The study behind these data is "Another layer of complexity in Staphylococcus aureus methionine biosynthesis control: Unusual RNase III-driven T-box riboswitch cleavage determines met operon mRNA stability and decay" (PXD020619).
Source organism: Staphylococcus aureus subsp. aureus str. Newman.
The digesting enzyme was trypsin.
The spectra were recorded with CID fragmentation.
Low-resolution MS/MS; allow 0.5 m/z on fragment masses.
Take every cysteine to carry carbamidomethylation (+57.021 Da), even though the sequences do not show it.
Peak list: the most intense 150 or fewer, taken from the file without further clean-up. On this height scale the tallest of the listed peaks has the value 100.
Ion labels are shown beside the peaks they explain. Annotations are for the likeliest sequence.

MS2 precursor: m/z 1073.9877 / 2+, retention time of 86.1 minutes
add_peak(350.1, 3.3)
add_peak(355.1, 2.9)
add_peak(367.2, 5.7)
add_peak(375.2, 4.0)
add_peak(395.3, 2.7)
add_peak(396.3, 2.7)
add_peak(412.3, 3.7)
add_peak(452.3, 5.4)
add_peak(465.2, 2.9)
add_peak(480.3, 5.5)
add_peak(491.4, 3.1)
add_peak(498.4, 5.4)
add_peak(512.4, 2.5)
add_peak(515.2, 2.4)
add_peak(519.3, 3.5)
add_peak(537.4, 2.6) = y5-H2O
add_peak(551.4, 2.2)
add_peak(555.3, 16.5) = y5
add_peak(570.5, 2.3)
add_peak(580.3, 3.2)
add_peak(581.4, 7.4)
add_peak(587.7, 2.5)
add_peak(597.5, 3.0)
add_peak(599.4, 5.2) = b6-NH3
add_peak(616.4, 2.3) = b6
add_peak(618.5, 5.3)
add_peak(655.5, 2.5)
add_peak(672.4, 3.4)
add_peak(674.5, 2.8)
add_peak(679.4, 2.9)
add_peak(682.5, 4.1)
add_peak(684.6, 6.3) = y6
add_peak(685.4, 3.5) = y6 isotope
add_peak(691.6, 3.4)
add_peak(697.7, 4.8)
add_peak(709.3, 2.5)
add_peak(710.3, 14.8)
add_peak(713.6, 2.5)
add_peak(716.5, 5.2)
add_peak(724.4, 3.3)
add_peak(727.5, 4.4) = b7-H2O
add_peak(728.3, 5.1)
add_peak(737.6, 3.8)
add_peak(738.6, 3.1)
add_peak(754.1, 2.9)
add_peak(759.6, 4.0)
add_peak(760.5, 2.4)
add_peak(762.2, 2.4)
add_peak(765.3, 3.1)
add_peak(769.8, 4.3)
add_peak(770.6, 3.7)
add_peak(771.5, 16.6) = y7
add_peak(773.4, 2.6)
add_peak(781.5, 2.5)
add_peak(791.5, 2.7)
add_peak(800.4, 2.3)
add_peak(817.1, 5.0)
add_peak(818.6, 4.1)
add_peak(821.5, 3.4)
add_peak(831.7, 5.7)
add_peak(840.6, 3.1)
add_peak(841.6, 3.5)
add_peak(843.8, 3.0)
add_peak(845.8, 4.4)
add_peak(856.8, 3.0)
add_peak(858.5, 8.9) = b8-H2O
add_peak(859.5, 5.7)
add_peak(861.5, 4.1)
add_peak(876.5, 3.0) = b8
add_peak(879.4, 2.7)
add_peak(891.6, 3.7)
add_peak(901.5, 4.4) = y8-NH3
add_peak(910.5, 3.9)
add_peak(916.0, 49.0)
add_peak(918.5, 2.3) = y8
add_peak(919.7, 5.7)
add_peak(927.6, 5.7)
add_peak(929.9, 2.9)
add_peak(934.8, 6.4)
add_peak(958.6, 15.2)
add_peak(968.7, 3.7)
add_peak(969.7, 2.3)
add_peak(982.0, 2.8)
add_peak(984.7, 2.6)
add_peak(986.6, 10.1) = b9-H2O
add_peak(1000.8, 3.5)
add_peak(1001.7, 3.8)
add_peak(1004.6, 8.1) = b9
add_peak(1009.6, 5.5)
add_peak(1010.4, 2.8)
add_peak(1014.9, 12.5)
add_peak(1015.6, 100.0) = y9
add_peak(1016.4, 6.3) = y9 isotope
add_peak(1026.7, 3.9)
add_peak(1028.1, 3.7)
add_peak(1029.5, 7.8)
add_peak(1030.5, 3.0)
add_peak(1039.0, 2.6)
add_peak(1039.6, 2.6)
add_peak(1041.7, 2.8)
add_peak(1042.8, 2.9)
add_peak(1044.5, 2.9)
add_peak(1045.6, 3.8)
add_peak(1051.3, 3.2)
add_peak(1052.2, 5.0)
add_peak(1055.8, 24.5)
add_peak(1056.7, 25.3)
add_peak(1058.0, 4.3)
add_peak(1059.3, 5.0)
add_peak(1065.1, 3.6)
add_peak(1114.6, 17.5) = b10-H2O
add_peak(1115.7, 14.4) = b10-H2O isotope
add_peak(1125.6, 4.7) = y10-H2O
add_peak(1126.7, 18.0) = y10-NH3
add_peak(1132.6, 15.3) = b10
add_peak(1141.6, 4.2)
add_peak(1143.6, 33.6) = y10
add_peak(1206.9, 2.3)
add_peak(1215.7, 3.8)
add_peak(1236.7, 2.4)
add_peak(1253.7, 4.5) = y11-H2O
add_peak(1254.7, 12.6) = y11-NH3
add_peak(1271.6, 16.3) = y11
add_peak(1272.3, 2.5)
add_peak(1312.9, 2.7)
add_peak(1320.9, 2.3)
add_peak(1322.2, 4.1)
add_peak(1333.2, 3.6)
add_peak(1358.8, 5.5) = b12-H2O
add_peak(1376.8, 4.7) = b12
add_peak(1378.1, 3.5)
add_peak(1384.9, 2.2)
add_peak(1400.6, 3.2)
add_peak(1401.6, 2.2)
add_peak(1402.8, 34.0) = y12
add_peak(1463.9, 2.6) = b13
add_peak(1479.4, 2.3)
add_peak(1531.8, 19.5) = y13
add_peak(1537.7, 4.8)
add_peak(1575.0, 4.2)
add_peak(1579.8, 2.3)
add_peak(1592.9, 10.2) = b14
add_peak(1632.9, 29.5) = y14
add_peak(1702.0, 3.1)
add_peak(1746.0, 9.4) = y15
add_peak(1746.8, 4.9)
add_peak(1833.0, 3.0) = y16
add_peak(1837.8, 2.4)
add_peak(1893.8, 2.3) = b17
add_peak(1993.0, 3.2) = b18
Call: QGESITEMQQPFSEGDEVK[Label:13C(6)15N(2)] (confidence 99%)
Elemental formula: C83[13C]6H139N21[15N]2O36S; Precursor mass error: -0.3 ppm; Intensity explained: 47%; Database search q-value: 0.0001; Protein match: DNA topoisomerase 3 (topB, Q99S17); Residues: 431-449; Neutral mass: 2145.961 Da; Residues the ladder does not order: Q1-E3, G15-E17